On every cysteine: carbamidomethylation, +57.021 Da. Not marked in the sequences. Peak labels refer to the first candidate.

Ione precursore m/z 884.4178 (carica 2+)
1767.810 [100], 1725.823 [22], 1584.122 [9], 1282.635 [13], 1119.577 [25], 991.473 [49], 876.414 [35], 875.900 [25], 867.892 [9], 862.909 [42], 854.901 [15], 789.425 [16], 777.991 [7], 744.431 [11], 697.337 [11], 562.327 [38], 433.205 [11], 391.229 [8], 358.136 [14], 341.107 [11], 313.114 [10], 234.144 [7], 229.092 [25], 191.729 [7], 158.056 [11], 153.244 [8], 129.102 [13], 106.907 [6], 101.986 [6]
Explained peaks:
ion	m/z
y5	562.327
y9	991.473
y10 +K	1119.577
y11 +Y	1282.635
b1 +(carb)-N	158.056
b2 +A	229.092
b3 +E	358.136
y12-NH3++	697.337
b3-NH3	341.107
prec-NH3++	875.900
prec	1767.810
Putative IDs: {"(carb)-NAEQYKDQADKASTR": "80%"}
Observed mass: 1766.821 Da

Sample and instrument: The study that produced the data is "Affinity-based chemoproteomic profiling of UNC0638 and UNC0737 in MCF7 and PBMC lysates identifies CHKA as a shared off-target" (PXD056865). The sample was taken from Homo sapiens. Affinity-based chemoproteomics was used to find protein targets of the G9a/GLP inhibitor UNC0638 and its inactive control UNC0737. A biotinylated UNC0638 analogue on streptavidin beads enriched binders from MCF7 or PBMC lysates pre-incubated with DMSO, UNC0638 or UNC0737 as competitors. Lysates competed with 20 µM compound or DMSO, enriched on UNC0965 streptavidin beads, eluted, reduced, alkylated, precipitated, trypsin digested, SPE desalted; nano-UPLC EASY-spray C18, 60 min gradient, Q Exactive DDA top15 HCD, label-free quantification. Protease for the digest: trypsin. The mass spectrometer used for acquisition was Q Exactive. The peak lists were processed by MaxQuant, which moves fragments of known charge to their 1+ m/z.